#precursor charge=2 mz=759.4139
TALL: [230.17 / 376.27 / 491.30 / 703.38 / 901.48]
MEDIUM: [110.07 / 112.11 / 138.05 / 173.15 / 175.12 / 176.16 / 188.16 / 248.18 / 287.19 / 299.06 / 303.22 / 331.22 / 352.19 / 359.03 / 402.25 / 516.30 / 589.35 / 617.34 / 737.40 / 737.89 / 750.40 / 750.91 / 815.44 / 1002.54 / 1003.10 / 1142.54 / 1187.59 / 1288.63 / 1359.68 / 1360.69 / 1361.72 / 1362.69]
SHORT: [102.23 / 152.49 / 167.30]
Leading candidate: (+229.16)-TANTPTPDDK(+229.16)
How sure: 99%
Lower-ranked matches: none found
Modified residues: a TMT 6/10/11-plex tag on the N-terminus and a TMT 6/10/11-plex tag on K10
Calculated monoisotopic mass: 1516.8139 Da
Explained intensity: 67%
Bonds covered: 7 of 9
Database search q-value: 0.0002
Organism: Bos taurus
Measured neutral mass: 1516.813 Da
Interpreted peaks:
mz,ion
230.17,cleaved tag
303.22,a1
331.22,b1
376.27,y1
402.25,b2
491.30,y2
516.30,b3
589.35,a4
617.34,b4
703.38,y4
750.40,precursor-H2O(2+)
750.91,precursor-NH3(2+)
815.44,b6
901.48,y6
1002.54,y7
1142.54,b9
1187.59,y9

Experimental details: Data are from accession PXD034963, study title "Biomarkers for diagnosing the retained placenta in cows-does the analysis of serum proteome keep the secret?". The sample comes from Bos taurus. Experimental condition: material: serum; time: 12-24 h after calving; mixed groups: retained placenta and physiologic puerperium samples plus pooled internal standard. Proteins were subjected to digestion with trypsin. The instrument in this experiment was Q Exactive.